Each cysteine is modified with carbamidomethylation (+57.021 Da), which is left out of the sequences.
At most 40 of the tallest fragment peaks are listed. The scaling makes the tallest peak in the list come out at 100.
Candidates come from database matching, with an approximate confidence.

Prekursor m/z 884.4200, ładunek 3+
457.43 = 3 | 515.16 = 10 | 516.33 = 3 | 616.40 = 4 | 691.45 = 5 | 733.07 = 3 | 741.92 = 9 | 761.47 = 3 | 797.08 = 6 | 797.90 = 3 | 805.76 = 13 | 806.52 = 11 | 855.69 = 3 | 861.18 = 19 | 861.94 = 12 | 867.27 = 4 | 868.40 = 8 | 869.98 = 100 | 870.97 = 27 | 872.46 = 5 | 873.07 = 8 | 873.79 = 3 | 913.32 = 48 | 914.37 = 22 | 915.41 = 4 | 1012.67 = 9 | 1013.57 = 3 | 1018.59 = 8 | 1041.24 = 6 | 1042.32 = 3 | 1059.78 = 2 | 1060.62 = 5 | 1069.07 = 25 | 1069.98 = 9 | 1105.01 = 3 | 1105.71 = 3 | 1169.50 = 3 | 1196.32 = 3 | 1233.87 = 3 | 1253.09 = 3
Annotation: 515.16 y5, 616.40 y6, 913.32 y9, 1041.24 y10, 1169.50 y12, 1012.67 y20 2+, 1105.01 y22 2+, 691.45 b14 2+, 741.92 b15 2+, 805.76 b17 2+, 869.98 b18 2+, 1018.59 b21 2+, 1069.07 b22 2+, 1253.09 b26 2+, 861.18 b18-H2O 2+ or b18-NH3 2+, 516.33 y5 13C, 914.37 y9 13C, 1042.32 y10 13C
Ranked matches: {"NADAAANPGYHNNATGAQPEATPGTLK": "probable"}
Molecular formula: C111H171N35O41
Calculated mass: 2650.2372 Da
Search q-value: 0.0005
Observed mass: 2650.238 Da
Order taken from the database: N1-A5, A6-N7, P8-A14, G16-A17, P19-A21, P23-L26

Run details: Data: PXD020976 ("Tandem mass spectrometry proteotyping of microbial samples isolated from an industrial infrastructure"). The proteins were cleaved with trypsin. What were the spectra measured on? LTQ Orbitrap. Expect fragment mass errors of up to 0.5 m/z.